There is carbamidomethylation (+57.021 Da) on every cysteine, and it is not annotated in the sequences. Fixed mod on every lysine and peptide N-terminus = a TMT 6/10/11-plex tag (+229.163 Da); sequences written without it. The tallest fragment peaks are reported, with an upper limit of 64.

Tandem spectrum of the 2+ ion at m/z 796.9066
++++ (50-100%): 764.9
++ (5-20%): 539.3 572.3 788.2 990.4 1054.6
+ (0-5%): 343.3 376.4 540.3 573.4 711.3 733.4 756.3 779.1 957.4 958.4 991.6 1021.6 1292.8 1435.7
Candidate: LNDM(+15.99)YGDYK
Probability correct: 99%
Lower-ranked matches: none found
Modifications: oxidation on M4; Chemical formula: C65[13C]8H111N13[15N]2O22S; Cleavages seen: 4 of 8; Protein's organism: Homo sapiens; Stretches of unproven order: N2-D3, M4-D7
Ions assigned:
b1: 343.3
y1: 376.4
y2: 539.3
y2 isotope: 540.3
b3: 572.3
b3 isotope: 573.4
y6: 1021.6
b7: 1054.6

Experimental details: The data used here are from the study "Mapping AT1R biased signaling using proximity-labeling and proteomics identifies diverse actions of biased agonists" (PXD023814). The biological source of the sample is Homo sapiens. Sample conditions: material: cells (streptavidin-enriched proximity-labeled proteins); genotype: doxycycline-inducible AT1R-APEX overexpression; extract: biotin-streptavidin enrichment; method: TMT multiplexed labeling, Orbitrap. Protease: trypsin. The fragmentation method was CID. Expect fragment mass errors of up to 0.5 m/z.